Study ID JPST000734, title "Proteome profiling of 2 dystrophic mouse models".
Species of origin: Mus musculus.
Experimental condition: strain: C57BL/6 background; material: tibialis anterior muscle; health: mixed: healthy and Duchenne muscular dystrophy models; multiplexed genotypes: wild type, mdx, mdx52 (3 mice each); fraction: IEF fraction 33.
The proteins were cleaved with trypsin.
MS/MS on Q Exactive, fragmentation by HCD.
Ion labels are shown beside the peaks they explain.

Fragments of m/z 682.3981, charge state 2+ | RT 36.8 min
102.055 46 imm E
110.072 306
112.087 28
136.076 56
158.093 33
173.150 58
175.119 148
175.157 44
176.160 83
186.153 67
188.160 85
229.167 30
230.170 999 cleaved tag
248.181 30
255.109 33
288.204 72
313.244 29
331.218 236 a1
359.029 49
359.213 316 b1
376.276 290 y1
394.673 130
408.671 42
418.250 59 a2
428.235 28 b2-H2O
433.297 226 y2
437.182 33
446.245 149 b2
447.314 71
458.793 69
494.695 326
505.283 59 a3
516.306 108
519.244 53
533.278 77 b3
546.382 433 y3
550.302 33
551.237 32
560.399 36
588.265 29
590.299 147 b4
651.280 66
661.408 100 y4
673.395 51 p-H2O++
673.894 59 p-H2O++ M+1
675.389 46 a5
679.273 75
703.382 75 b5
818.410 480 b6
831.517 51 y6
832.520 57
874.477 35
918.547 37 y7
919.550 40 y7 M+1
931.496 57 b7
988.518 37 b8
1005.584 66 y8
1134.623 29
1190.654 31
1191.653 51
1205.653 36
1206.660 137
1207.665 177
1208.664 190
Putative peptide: [TMT6plex]-ESSGLN[Deamidated]LGK[TMT6plex] (99%)
Modifications: a TMT 6/10/11-plex tag on the N-terminus, deamidation on N6 and a TMT 6/10/11-plex tag on K9; Elemental formula: C53[13C]8H104N12[15N]2O20; Calculated mass: 1362.7760 Da; Error: +4.1 ppm; Neutral mass: 1362.782 Da